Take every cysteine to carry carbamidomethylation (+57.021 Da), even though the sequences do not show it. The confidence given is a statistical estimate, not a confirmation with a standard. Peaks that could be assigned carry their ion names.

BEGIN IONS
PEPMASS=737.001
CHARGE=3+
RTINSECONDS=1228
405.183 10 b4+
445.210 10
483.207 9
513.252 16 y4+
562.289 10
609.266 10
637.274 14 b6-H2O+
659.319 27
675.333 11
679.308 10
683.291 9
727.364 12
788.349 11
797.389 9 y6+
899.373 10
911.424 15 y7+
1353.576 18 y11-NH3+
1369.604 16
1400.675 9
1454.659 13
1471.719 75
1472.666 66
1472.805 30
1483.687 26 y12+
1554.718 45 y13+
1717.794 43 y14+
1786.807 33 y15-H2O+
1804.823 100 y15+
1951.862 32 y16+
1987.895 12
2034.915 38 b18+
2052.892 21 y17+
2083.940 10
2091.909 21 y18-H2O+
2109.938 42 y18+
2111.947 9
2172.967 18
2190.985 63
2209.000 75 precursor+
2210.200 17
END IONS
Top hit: VGTM(+15.99)SYALQAEMNHFHSNR (firm)
Modifications: oxidation on M4
Chemical formula: C93H141N29O30S2
Share of listed intensity explained: 54%
Cleavages seen: 11 of 18
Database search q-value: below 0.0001
From protein: Sorting nexin-9 (Snx9, Q91VH2)
Location: 541-559
Order not fixed by the main ion series: L8-M12, H14-F15, H16-N18

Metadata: Organism of origin: Mus musculus. Proteins interacting with YBX1 were immunoprecipitated from total lysate of mouse bone marrow myeloma cells using a YBX1 antibody and identified by mass spectrometry. Conditions of this sample: material: bone marrow myeloma cells; treatment: immunoprecipitation with anti-YBX1 antibody; extract: YBX1 immunoprecipitate, in-gel trypsin digest. The sample was digested using trypsin. The peptide ions were fragmented by CID; the mass spectrometer was Q Exactive HF.